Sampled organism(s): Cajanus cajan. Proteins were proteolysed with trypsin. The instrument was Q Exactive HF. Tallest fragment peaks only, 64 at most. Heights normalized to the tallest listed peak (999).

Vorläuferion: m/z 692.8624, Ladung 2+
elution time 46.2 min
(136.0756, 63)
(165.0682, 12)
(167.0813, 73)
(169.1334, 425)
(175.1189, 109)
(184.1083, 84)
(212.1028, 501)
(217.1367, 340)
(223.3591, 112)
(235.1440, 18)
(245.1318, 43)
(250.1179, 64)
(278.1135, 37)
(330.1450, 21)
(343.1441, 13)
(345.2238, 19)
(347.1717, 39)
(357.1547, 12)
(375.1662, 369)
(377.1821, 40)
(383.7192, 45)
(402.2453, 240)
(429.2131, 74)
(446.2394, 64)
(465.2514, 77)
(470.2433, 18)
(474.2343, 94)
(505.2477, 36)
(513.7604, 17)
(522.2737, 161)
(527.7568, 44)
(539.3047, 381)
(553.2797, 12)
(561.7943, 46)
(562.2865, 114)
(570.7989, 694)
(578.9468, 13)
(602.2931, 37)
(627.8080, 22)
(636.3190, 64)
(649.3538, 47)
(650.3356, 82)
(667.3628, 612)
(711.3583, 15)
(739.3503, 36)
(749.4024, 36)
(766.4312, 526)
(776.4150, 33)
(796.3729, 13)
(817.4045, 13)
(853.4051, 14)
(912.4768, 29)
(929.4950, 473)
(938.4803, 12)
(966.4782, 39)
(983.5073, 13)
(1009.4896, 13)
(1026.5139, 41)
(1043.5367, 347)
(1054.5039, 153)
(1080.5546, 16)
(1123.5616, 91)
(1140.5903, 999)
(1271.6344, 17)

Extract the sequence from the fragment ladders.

Taking the precursor at m/z 692.8624 with its charge of 2+, we get a neutral mass of 1383.710 Da.

Reading from the C-terminal end, the y series starts at water plus a proton (19.018):
y1 175.1189: +156.1011 = R
y3 345.2238: +170.1049 = a mass that would fit A + V, or G + L/I
y4 402.2453: +57.0215 = G
y5 539.3047: +137.0594 = H
y6 667.3628: +128.0581 = Q
y7 766.4312: +99.0684 = V
y8 929.4950: +163.0638 = Y
y9 1043.5367: +114.0417 = N
y10 1140.5903: +97.0536 = P
y11 1271.6344: +131.0441 = M
Difference between MH+ and the last y ion: 113.08 = L/I

Combined: LMPNYVQHG[170.1049]R. These steps give only the mass of each gap. L stands for leucine or isoleucine, which have the same mass.

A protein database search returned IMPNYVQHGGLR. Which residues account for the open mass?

The gap of 170.1049 is GL, calculated 170.106.
Peptide mass: 1383.708 Da (calculated).

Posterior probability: 99%
Explained peaks: 136.08 (imm. Y), 175.12 (y1), 184.11 (internal PN-CO), 212.10 (internal PN), 217.14 (a2), 245.13 (b2), 250.12 (internal NY-CO), 278.11 (internal NY), 343.14 (internal MPN), 345.22 (y3), 375.17 (internal PNY), 377.18 (internal NYV), 383.72 (y7++), 402.25 (y4), 465.25 (y8++), 474.23 (internal PNYV), 513.76 (y9-NH3++), 522.27 (y9++), 539.30 (y5), 562.29 (y10-NH3++), 570.80 (y10++), 602.29 (internal PNYVQ), 627.81 (y11-NH3++), 636.32 (y11++), 650.34 (y6-NH3), 667.36 (y6), 739.35 (internal PNYVQH), 749.40 (y7-NH3), 766.43 (y7), 912.48 (y8-NH3), 929.50 (y8), 1026.51 (y9-NH3), 1043.54 (y9), 1123.56 (y10-NH3), 1140.59 (y10), 1271.63 (y11)